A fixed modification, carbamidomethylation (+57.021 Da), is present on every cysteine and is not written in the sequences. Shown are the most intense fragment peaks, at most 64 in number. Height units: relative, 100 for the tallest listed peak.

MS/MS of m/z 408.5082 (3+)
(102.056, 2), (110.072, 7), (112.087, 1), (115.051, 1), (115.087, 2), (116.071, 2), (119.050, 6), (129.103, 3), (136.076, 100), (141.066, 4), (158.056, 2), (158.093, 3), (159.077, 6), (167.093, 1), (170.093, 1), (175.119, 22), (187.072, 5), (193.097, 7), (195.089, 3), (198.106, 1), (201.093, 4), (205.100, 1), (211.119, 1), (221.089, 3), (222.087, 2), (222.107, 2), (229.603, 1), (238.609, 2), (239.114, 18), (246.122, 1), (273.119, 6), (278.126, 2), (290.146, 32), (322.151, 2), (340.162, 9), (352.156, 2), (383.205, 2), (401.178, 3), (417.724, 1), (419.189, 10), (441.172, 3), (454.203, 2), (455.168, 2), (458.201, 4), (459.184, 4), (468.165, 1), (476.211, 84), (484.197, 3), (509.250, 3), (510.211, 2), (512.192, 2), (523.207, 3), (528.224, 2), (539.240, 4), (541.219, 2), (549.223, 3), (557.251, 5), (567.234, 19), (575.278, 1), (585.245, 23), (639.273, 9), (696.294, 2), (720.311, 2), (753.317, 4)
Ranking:
  THTMGGYGEDR (secure)
Molecular formula: C49H74N16O19S | Theoretical neutral mass: 1222.5037 Da | Mass error: -0.7 ppm | Bond coverage: 9 of 10 | Protein match: Kinesin-like protein (Tb10.61.1750, Q388B7) | Protein positions: 577-587 | Taxon: Trypanosoma brucei | Neutral mass: 1222.503 Da | Residues the ladder does not order: T1-H2
Fragment annotation: y1+ at 175.119 | y2+ at 290.146 | y3+ at 419.189 | y4+ at 476.211 | y4++ at 238.609 | y5+ at 639.273 | y6+ at 696.294 | y7+ at 753.317 | b2+ at 239.114 | b3+ at 340.162 | b5+ at 528.224 | b6+ at 585.245 | y1-NH3+ at 158.093 | y2-NH3+ at 273.119 | y3-H2O+ at 401.178 | y3-H2O++ at 201.093 | y4-H2O+ at 458.201 | y4-NH3+ at 459.184 | y4-H2O++ at 229.603 | y9-H2O++ at 484.197 | b3-H2O+ at 322.151 | b5-H2O+ at 510.211 | b6-H2O+ at 567.234 | a2+ at 211.119 | a6+ at 557.251 | GG internal at 115.051 | GE-CO internal at 159.077 | GE internal at 187.072 | imm. E at 102.056 | imm. H at 110.072 | imm. R-NH3 at 112.087 | imm. Y at 136.076

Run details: The sample was sourced from Trypanosoma brucei. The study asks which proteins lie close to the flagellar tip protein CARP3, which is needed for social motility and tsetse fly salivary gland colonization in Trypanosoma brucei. Sample details: material: cells; time: bloodstream form. Digest: trypsin. The spectra were recorded on Q Exactive. Note that fragments of known charge are reported as if singly charged.